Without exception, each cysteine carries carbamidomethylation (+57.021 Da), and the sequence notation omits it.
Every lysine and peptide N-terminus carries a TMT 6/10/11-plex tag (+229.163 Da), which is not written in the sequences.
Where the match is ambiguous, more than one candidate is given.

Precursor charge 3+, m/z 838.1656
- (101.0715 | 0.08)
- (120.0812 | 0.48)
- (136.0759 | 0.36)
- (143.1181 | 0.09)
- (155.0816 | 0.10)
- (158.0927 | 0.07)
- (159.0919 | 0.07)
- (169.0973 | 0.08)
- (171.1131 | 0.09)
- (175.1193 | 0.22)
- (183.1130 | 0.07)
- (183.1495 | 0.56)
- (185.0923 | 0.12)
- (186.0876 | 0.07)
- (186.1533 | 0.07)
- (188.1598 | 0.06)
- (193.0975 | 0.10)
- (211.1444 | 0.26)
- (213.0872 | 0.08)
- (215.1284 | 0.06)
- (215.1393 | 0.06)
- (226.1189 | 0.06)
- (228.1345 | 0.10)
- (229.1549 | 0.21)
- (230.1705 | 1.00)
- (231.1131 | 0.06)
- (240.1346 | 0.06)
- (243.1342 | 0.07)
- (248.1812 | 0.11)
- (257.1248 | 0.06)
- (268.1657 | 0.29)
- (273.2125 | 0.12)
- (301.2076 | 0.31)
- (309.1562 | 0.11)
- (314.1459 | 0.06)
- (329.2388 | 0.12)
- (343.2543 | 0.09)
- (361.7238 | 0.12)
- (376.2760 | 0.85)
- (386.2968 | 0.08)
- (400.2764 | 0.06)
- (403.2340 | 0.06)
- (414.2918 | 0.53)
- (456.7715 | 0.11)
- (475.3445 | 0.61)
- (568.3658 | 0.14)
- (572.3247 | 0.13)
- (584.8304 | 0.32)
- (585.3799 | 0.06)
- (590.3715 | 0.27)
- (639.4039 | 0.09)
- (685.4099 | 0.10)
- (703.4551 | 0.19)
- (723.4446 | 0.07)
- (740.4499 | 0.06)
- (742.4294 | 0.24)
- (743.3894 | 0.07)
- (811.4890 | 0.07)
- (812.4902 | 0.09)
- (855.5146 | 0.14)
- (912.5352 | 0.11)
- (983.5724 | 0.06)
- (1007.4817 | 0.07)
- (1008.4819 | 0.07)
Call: VNELGIGAQGLGGLTTVLDVK (prob. 99%)
Cleavages seen: 11 of 20; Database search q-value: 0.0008; Neutral mass: 2511.475 Da; Residues the ladder does not order: N2-E3, Q9-V17
What each peak is:
- (101.0715 | 0.08) Q immonium
- (120.0812 | 0.48) ?
- (136.0759 | 0.36) ?
- (143.1181 | 0.09) ?
- (155.0816 | 0.10) ?
- (158.0927 | 0.07) ?
- (159.0919 | 0.07) ?
- (169.0973 | 0.08) ?
- (171.1131 | 0.09) ?
- (175.1193 | 0.22) ?
- (183.1130 | 0.07) ?
- (183.1495 | 0.56) ?
- (185.0923 | 0.12) ?
- (186.0876 | 0.07) ?
- (186.1533 | 0.07) ?
- (188.1598 | 0.06) ?
- (193.0975 | 0.10) ?
- (211.1444 | 0.26) ?
- (213.0872 | 0.08) ?
- (215.1284 | 0.06) ?
- (215.1393 | 0.06) ?
- (226.1189 | 0.06) ?
- (228.1345 | 0.10) GIG internal
- (229.1549 | 0.21) ?
- (230.1705 | 1.00) tag ion
- (231.1131 | 0.06) ?
- (240.1346 | 0.06) ?
- (243.1342 | 0.07) ?
- (248.1812 | 0.11) ?
- (257.1248 | 0.06) GAQ internal
- (268.1657 | 0.29) ?
- (273.2125 | 0.12) ?
- (301.2076 | 0.31) ?
- (309.1562 | 0.11) ?
- (314.1459 | 0.06) GAQG internal
- (329.2388 | 0.12) b(1)
- (343.2543 | 0.09) ?
- (361.7238 | 0.12) ?
- (376.2760 | 0.85) y(1)
- (386.2968 | 0.08) ?
- (400.2764 | 0.06) ?
- (403.2340 | 0.06) ?
- (414.2918 | 0.53) ?
- (456.7715 | 0.11) ?
- (475.3445 | 0.61) y(2)
- (568.3658 | 0.14) ?
- (572.3247 | 0.13) b(3)
- (584.8304 | 0.32) ?
- (585.3799 | 0.06) ?
- (590.3715 | 0.27) y(3)
- (639.4039 | 0.09) ?
- (685.4099 | 0.10) b(4)
- (703.4551 | 0.19) y(4)
- (723.4446 | 0.07) ?
- (740.4499 | 0.06) ?
- (742.4294 | 0.24) b(5)
- (743.3894 | 0.07) ?
- (811.4890 | 0.07) ?
- (812.4902 | 0.09) ?
- (855.5146 | 0.14) b(6)
- (912.5352 | 0.11) b(7)
- (983.5724 | 0.06) b(8)
- (1007.4817 | 0.07) ?
- (1008.4819 | 0.07) ?

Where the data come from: The proteins underwent trypsin digestion. Instrument: Q Exactive HF; fragmentation: HCD.